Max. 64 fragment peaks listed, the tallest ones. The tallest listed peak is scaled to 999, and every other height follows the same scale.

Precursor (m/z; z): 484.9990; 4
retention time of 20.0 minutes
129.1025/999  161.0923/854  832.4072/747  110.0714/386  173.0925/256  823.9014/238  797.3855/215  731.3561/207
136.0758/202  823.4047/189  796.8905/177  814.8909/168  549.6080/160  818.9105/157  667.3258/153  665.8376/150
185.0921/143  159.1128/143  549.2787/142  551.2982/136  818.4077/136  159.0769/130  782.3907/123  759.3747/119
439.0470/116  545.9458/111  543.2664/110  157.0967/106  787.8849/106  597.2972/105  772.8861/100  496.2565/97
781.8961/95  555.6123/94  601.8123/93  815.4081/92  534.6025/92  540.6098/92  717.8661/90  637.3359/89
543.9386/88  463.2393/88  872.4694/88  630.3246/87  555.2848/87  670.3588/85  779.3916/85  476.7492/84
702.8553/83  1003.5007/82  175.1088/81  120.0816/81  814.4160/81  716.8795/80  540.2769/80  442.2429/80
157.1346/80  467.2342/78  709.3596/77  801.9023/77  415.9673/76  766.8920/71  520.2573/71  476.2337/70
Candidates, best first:
- KMYKHSNNKAMTTGAIAA (90%)
Modified residues: none
Precursor mass error: +0.5 ppm
Intensity explained: 39%
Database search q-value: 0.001
Source protein: Proteasome subunit beta type-1 (PSMB1, P20618)
Order taken from the database: K1-K4, H5-A10, T13-G14
Marked peaks:
110.0714	immonium H
136.0758	immonium Y
161.0923	y(2)
467.2342	internal-KHSN
551.2982	b(4)
601.8123	b(10)++
667.3258	b(11)++
670.3588	b(5)-H2O
717.8661	b(12)++
759.3747	b(13)-H2O++
787.8849	b(14)-H2O++
796.8905	b(14)++
797.3855	b(14)++ 13C
823.4047	b(15)-H2O++
823.9014	b(15)-NH3++
832.4072	b(15)++

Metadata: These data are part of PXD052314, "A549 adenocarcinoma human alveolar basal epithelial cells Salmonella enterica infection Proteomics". The study's record names Escherichia coli and Homo sapiens. Experimental condition: strain: A549; material: cells. These are peptides measured without any protease digest. Fragment spectra were generated by HCD and measured on Orbitrap Exploris 480.